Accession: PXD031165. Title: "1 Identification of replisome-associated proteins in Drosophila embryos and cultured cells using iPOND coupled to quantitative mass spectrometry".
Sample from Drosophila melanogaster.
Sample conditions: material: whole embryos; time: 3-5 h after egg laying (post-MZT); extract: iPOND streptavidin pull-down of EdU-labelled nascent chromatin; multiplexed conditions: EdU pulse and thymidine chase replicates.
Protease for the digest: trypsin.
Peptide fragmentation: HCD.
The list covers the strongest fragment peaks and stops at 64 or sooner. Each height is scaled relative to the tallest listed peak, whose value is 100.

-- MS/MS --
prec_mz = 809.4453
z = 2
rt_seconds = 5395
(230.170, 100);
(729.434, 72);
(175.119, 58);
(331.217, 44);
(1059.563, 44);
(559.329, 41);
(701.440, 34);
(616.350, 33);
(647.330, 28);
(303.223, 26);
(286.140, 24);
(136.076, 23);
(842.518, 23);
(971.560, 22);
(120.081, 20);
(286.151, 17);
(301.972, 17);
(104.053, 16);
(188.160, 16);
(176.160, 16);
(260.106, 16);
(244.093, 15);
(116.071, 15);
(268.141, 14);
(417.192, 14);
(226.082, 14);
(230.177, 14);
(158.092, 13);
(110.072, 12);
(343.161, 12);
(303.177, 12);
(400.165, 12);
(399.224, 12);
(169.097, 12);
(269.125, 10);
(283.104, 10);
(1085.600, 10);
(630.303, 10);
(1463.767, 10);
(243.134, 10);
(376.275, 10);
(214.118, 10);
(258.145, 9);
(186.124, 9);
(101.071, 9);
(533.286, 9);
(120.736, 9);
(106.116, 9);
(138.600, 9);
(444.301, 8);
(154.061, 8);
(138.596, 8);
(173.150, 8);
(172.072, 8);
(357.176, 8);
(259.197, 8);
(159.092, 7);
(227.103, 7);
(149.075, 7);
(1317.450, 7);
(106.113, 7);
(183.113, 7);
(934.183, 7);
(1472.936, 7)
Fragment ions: 175.119: y1, 303.177: y2, 533.286: y4, 647.330: y5, 1059.563: y9, 331.217: b1, 444.301: b2, 559.329: b3, 616.350: b4, 729.434: b5, 842.518: b6, 971.560: b7, 1085.600: b8, 158.092: y1-NH3, 286.151: y2-NH3, 417.192: y3-NH3, 630.303: y5-NH3, 303.223: a1, 701.440: a5, 186.124: internal NV-CO, 214.118: internal NV, 226.082: internal EN-H2O, 243.134: internal IE, 244.093: internal EN, 260.106: internal MQ, 286.140: internal IDG, 343.161: internal ENV, 357.176: internal IEN, 399.224: internal IDGL, 101.071: Imm-Q, 104.053: Imm-M, 230.170: tag ion
Best match: (tmt)-TIDGLIENVMQR, probability 99%
Calculated monoisotopic mass: 1616.8759 Da; Matched intensity: 69%; Backbone bonds with an ion: 10 of 11; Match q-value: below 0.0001; Protein: P-element somatic inhibitor, isoform E (Psi, A0ACD4DAQ1); Organism: Drosophila melanogaster